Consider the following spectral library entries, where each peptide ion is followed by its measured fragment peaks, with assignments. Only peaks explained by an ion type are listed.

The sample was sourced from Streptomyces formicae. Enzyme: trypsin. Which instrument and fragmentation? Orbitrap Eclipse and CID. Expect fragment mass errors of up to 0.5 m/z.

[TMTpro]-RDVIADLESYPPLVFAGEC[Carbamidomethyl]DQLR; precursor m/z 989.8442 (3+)
[
	416.19/204 y3
	417.19/65 y3 isotope
	487.78/172 b6++
	608.82/93 b8++
	652.38/219 b9++
	733.84/369 b10++
	751.35/1000 y13++
	782.38/165 b11++
	832.88/51 y14++
	877.37/215 y7
	878.36/53 y7 isotope
	887.40/130 b13++
	936.96/271 b14++
	948.34/141 y8
	1010.46/44 b15++
	1095.45/315 y9
	1096.47/114 y9 isotope
	1194.48/110 y10
	1195.47/52 y10 isotope
	1216.58/63 b8
	1276.59/51 b20++
	1303.68/74 b9
	1404.71/338 y12
	1405.74/166 y12 isotope
	1438.77/55 a10
	1448.69/107 b10-H2O
	1466.72/789 b10
	1467.72/343 b10 isotope
	1501.66/589 y13
	1502.69/325 y13 isotope
	1563.73/527 b11
	1564.69/73 b11 isotope
]
Match probability: 99%

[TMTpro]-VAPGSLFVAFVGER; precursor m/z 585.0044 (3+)
[
	304.19/172 y2
	361.17/508 y3
	460.27/234 y4
	462.74/103 y8++
	475.38/115 b2
	488.75/618 b7++
	538.34/812 b8++
	562.85/78 y10++
	573.99/1000 b9++
	607.34/478 y5
	608.29/129 y5 isotope
	647.36/413 b10++
	678.35/513 y6
	679.33/119 y6 isotope
	687.91/134 b11-H2O++
	696.93/691 b11++
	716.44/79 b5
	725.46/326 b12++
	777.42/261 y7
	778.38/75 y7 isotope
	829.55/180 b6
	924.47/128 y8
]
Match probability: 99%